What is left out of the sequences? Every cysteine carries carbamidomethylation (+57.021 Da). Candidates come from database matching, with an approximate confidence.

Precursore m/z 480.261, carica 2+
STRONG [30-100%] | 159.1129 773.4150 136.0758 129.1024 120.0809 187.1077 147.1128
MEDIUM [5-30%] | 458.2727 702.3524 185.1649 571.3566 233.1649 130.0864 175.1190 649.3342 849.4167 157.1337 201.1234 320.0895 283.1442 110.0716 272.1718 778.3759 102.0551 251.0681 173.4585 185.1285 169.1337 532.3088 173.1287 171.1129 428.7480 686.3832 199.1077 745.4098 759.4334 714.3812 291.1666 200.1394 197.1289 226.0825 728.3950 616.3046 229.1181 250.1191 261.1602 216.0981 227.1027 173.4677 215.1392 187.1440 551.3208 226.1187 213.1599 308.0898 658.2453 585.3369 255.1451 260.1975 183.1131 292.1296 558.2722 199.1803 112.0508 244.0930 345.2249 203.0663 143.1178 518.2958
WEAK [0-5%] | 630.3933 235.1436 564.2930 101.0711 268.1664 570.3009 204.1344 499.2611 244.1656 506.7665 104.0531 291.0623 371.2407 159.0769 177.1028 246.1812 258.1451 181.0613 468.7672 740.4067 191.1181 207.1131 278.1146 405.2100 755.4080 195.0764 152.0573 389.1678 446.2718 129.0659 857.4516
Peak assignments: 159.11 is a2, 175.12 is y1, 187.11 is b2, 255.15 is y2-NH3, 272.17 is y2, 371.24 is y3, 389.17 is b4, 458.27 is y4, 571.36 is y5, 686.38 is y6, 755.41 is y7-H2O, 773.42 is y7
Ranked matches:
  SVSDLSVPR 0.99
Modified residues: none; Monoisotopic mass: 958.5084 Da; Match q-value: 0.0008; Order taken from the database: S1-V2

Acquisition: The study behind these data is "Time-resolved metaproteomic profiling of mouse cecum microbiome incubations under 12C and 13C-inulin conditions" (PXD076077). Proteins were cut into peptides with trypsin. Instrument: Orbitrap Fusion, HCD.